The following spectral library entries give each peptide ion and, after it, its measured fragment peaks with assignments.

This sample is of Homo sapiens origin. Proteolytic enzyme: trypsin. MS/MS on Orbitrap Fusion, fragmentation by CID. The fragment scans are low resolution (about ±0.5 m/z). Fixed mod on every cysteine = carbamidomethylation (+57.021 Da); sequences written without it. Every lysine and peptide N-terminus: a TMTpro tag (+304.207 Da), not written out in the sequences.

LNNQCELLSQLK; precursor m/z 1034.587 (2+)
```
[450.4]=12
[451.3]=47 y1
[452.2]=12 y1 iso1
[564.4]=27 y2
[651.3]=11
[779.5]=66 y4
[882.5]=13
[891.9]=11
[892.6]=22 y5
[895.8]=16
[896.5]=17
[934.2]=13
[935.7]=11
[965.2]=11
[983.2]=11
[988.0]=18
[989.1]=17
[1005.6]=23 y6
[1006.6]=15 y6 iso1
[1008.3]=18
[1012.5]=13
[1016.8]=38
[1017.7]=14
[1022.5]=24
[1025.8]=53 precursor-H2O²⁺
[1063.5]=26 b6
[1067.1]=11
[1074.2]=12
[1088.4]=33
[1107.0]=11
[1110.7]=100
[1111.8]=19
[1114.1]=13
[1124.6]=49
[1128.1]=28
[1135.9]=25
[1147.2]=83
[1147.9]=32
[1150.9]=13
[1176.6]=41 b7
[1231.7]=17
[1232.6]=21
[1289.7]=69 b8
[1290.7]=21 b8 iso1
[1294.7]=29 y8
[1306.0]=16
[1359.7]=12 b9-NH3
[1376.8]=16 b9
[1405.4]=18
[1486.8]=15 b10-H2O
[1504.8]=12 b10
[1505.7]=11 b10 iso1
[1536.8]=12 y10
[1617.7]=39 b11
[1650.9]=25 y11
[1651.8]=11 y11 iso1
[1907.9]=16
[1909.0]=17
[1910.0]=19
[1910.9]=11
[1912.0]=38
[1913.0]=37
[1913.9]=32
[1915.0]=21
```
Probability: 99%

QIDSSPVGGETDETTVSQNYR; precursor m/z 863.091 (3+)
```
[338.2]=3 y2
[433.3]=2 b1
[452.3]=7 y3
[493.4]=3
[546.4]=3 b2
[580.4]=9 y4
[581.3]=3 y4 iso1
[638.0]=3 b10²⁺
[650.4]=2
[661.5]=2 b3
[667.4]=57 y5
[668.4]=18 y5 iso1
[669.4]=3
[678.2]=4
[679.3]=2
[688.6]=3 b11²⁺
[730.7]=2
[748.5]=3
[766.4]=10 y6
[767.5]=3 y6 iso1
[770.2]=3
[779.1]=5 y14²⁺
[801.7]=3
[810.6]=8 b13²⁺
[811.5]=2
[817.4]=2
[835.6]=12 b5
[836.5]=4 b5 iso1
[842.7]=2
[845.4]=2
[851.3]=11
[852.0]=11 b14-H2O²⁺
[877.1]=5 y16²⁺
[893.7]=23
[894.6]=4
[902.7]=18 b15-H2O²⁺
[903.5]=3
[911.7]=2
[943.3]=6
[952.3]=100 b16-H2O²⁺
[953.1]=21
[954.2]=2
[961.2]=5 b16²⁺
[962.1]=2
[968.6]=6 y8
[969.6]=4 y8 iso1
[995.8]=3
[1004.8]=7
[1005.6]=2
[1031.7]=10 b7
[1032.6]=6 b7 iso1
[1088.7]=3 b8
[1089.7]=2 b8 iso1
[1097.6]=2 y9
[1117.1]=2
[1125.8]=5 b19²⁺
[1126.7]=2
[1207.4]=9 b20²⁺
[1208.1]=5
[1212.6]=2 y10
[1274.8]=4 b10
[1275.7]=2 b10 iso1
[1313.6]=2 y11
[1314.7]=2 y11 iso1
```
Probability: 99%